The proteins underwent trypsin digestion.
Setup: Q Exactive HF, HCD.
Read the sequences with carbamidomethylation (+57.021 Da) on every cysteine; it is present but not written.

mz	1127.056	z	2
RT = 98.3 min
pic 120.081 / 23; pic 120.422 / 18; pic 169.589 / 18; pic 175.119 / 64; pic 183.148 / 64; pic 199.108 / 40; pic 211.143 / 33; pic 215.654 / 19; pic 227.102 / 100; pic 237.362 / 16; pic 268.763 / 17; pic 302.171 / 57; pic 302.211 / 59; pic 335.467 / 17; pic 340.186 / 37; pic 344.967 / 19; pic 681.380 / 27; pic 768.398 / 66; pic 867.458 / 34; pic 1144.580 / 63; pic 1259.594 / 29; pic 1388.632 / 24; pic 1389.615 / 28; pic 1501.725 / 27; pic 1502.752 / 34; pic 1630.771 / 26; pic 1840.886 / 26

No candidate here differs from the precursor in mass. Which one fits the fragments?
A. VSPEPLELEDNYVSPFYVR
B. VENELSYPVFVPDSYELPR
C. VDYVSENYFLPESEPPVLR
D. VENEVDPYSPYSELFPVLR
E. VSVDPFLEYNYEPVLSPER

A. How many b and y ions does each candidate match? 10 for A, 1 for B, 1 for C, 1 for D and 1 for E.

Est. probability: 99%
Peak assignments: internal PE at 227.10; y6+ at 768.40; internal PL-CO at 183.15; y1+ at 175.12; y9+ at 1144.58; internal PE-CO at 199.11; internal EPL at 340.19; y7+ at 867.46; internal PL at 211.14; y10+ at 1259.59; y12+ at 1501.73; y5+ at 681.38; y13+ at 1630.77; y15+ at 1840.89; y11+ at 1388.63; immonium F at 120.08